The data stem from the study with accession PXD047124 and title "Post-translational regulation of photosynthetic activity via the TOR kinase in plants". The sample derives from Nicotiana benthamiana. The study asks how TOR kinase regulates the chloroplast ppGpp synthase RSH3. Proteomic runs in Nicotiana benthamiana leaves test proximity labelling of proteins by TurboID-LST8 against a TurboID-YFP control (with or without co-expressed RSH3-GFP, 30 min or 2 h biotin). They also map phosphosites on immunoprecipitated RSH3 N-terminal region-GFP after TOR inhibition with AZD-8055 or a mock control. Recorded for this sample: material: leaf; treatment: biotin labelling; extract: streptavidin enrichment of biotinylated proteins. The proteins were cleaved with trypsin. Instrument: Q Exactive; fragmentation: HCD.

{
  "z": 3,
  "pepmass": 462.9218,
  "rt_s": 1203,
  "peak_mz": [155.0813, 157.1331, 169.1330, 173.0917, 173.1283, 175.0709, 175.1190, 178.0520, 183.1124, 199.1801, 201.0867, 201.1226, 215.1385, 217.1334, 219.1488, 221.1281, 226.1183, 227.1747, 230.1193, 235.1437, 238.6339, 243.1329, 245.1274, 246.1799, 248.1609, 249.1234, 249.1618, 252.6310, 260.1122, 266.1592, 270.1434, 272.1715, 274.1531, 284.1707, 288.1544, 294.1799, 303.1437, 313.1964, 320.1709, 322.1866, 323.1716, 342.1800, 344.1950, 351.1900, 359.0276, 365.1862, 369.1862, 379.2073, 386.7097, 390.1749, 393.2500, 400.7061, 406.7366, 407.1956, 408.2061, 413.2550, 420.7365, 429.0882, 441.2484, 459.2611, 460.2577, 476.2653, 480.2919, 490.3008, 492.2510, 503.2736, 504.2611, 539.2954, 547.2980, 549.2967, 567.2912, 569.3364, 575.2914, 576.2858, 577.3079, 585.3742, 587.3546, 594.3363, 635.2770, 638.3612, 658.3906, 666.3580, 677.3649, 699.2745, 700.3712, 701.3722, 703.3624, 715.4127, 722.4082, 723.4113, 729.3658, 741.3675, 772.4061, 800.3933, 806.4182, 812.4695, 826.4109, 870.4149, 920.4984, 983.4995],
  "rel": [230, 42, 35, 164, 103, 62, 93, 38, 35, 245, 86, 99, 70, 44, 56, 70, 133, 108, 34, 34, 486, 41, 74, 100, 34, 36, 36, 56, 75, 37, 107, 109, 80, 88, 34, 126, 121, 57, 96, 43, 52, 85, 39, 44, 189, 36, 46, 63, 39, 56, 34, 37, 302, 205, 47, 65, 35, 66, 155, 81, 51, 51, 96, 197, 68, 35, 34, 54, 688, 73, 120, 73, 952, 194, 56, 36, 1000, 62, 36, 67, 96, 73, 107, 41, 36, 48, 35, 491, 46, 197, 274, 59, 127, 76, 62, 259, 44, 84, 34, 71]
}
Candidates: {"YRSPAPGAPPFVK": "secure"}
Modified residues: none; Elemental formula: C66H99N17O16; Theoretical neutral mass: 1385.7456 Da; Explained intensity: 54%; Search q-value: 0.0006; Peptide ends: one end was not made by the enzyme; Order taken from the database: Y1-R2, S3-P4, V12-K13
Explained peaks: y(2) at 246.18, y(3) at 393.25, y(4) at 490.30, y(5) at 587.35, y(5)²⁺ at 294.18, y(6) at 658.39, y(7) at 715.41, y(8) at 812.47, y(8)²⁺ at 406.74, b(2) at 320.17, b(4) at 504.26, b(4)²⁺ at 252.63, b(5) at 575.29, b(7) at 729.37, b(7)²⁺ at 365.19, b(8) at 800.39, b(8)²⁺ at 400.71, b(2)-NH3 at 303.14, b(3)-NH3 at 390.17, a(3) at 379.21, a(5) at 547.30, a(7) at 701.37, a(8) at 772.41, internal-PG at 155.08, internal-PF-CO at 217.13, internal-APG at 226.12, internal-PF at 245.13, internal-PAPG at 323.17, internal-PPF at 342.18, internal-PFV at 344.20, internal-PPFV at 441.25, internal-PGAPPF at 567.29